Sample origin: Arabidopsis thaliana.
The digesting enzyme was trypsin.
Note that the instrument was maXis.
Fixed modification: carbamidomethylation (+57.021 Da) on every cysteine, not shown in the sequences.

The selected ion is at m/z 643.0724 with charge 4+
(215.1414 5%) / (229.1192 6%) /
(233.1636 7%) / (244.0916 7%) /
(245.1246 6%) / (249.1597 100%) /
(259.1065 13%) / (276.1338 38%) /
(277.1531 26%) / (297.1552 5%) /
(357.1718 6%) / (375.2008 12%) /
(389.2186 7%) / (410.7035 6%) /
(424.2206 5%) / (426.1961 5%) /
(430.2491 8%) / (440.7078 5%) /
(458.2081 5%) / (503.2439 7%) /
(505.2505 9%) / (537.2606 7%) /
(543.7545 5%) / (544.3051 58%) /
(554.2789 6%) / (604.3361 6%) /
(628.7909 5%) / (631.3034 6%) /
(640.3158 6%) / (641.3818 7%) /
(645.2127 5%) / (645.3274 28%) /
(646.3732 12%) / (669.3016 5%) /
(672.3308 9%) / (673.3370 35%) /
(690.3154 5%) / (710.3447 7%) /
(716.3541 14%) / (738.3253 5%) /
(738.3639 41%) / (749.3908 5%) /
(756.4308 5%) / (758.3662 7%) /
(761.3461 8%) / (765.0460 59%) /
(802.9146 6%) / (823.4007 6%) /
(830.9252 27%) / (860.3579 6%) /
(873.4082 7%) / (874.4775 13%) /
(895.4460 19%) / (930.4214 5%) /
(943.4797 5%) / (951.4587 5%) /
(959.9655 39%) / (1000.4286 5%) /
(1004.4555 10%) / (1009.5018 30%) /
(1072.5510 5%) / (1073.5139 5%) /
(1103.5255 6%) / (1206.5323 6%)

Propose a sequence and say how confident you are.
YIFQVEEGKEGSDGRPSVGPVYR
Est. probability: 0.99

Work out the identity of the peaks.
y_7++ 389.2186; y_8 874.4775; y_10++ 544.3051; y_12++ 645.3274; y_14++ 738.3639; y_16++ 830.9252; y_16+++ 554.2789; y_17++ 895.4460; y_18++ 959.9655; y_18+++ 640.3158; y_19++ 1009.5018; y_19+++ 673.3370; y_21+++ 765.0460; b_2 277.1531; b_3 424.2206; y_18-NH3++ 951.4587; b_14-H2O++ 761.3461; a_2 249.1597; int. VE 229.1192; int. FQ 276.1338; int. FQV 375.2008